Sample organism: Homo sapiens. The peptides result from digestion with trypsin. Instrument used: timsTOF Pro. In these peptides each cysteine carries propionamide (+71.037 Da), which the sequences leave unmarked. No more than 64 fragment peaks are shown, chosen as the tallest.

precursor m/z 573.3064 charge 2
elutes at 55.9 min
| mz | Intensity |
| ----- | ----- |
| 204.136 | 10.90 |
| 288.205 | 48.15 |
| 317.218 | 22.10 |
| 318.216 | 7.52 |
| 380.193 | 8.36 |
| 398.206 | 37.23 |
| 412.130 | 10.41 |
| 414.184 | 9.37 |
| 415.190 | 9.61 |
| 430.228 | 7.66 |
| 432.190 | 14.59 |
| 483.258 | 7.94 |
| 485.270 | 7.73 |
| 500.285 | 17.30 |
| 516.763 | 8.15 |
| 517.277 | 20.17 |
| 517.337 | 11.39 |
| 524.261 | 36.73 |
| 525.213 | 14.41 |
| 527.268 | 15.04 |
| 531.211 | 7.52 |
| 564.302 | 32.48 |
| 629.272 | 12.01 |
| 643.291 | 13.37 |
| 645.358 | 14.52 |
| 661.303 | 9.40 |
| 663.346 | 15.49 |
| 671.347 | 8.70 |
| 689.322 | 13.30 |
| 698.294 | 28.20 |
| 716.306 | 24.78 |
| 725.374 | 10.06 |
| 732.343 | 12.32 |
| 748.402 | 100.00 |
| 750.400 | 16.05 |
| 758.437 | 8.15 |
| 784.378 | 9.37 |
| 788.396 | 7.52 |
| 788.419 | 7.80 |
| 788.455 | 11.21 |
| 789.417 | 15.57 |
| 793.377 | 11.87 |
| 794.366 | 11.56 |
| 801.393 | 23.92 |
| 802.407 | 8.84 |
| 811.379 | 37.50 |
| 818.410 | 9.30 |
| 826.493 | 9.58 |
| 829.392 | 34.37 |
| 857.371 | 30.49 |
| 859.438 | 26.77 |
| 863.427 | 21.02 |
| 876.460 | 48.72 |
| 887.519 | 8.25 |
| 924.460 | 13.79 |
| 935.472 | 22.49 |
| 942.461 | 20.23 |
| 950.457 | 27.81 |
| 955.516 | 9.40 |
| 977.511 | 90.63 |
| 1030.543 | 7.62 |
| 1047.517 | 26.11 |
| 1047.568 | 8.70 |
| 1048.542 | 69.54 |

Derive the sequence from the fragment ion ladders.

The precursor sits at m/z 573.3064 with charge 2+, so the neutral mass is 1144.598 Da.

We read the y series from the C-terminus, starting from water plus a proton (19.018):
y2 204.136: +185.118 = a gap that fits G + K (order open)
y3 317.218: +113.082 = L/I
y5 517.337: +200.119 = a gap that fits L/I + S, or T + V (order open)
y7 748.402: +231.065 = a gap that fits C(+71.04) + G (order open)
y8 876.460: +128.058 = Q
y9 977.511: +101.051 = T
y10 1048.542: +71.031 = A
Taking the last y ion from MH+ leaves 97.06 = P

b series from the N-terminal end, starting value H+ (1.007):
b ion 398.206: +397.199 = a gap of unknown composition
b ion 629.272: +231.066 = a gap that fits C(+71.04) + G (order open)
b ion 716.306: +87.034 = S
b ion 829.392: +113.086 = L/I
b ion 942.461: +113.069 = L/I
From the last b ion to the whole peptide (MH+ - H2O): 185.13 = a gap that fits G + K (order open)

From these steps alone: PATQ[gap 231.066]SLL[gap 185.118]. I and L are not distinguished.

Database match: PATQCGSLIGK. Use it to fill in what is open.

The gap of 231.066 is C(pam)G, calculated 231.068.
The gap of 185.118 is GK, calculated 185.116.
Calculated mass 1144.591 Da; observed 1144.598 Da.

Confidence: 0.99
Peak labels:
- 204.136: y2
- 317.218: y3
- 517.337: y5
- 748.402: y7
- 876.460: y8
- 977.511: y9
- 1048.542: y10
- 398.206: b4
- 629.272: b6
- 716.306: b7
- 829.392: b8
- 942.461: b9
- 859.438: y8-NH3
- 430.228: y8-NH3^2+
- 1030.543: y10-H2O
- 380.193: b4-H2O
- 698.294: b7-H2O
- 811.379: b8-H2O
- 924.460: b9-H2O
- 801.393: a8
- 564.302: precursor-H2O^2+
- 432.190: internal CGSL